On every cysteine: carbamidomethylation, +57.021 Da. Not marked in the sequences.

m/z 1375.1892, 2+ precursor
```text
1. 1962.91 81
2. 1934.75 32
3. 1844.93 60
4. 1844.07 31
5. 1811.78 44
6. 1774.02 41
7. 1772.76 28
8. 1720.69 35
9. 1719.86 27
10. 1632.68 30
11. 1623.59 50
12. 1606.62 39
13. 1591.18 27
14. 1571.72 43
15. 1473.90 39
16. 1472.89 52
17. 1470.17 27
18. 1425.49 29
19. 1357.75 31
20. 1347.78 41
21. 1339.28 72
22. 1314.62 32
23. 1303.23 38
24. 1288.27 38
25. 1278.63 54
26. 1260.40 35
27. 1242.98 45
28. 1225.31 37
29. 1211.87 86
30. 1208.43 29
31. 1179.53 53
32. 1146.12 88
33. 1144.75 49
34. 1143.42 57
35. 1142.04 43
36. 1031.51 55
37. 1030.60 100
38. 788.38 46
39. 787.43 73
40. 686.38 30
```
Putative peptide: SFNNSENIASNVTEVIGWTPLVETK (90%)
Modifications: none | Formula: C121H189N31O42 | Theoretical neutral mass: 2748.3606 Da | Mass error: +1.2 ppm | Share of listed intensity explained: 40% | Backbone bonds with an ion: 8 of 24 | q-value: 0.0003 | Protein match: Tryptophan synthase beta chain-like PALP domain-containing protein (KP509_11G000400, A0A8T2TNG1) | Location: 27-51 | Organism: Ceratopteris richardii | Measured neutral mass: 2748.364 Da | Order not fixed by the main ion series: S1-I8, S10-N11, T13-V15, G17-W18, P20-K25
Interpreted peaks:
686.38	y6+
787.43	y7+
788.38	y7+ M+1
1030.60	y9+
1031.51	y9+ M+1
1143.42	y10+
1472.89	y13+
1473.90	y13+ M+1
1571.72	y14+
1606.62	b15+
1719.86	b16+
1720.69	b16+ M+1
1772.76	y16+
1844.07	y17+
1962.91	b18+

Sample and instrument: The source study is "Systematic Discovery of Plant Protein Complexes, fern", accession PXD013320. The sample is from Ceratopteris richardii. The peptides come from proteins digested with trypsin. The instrument in this experiment was Orbitrap Fusion. Expect fragment mass errors of up to 0.5 m/z.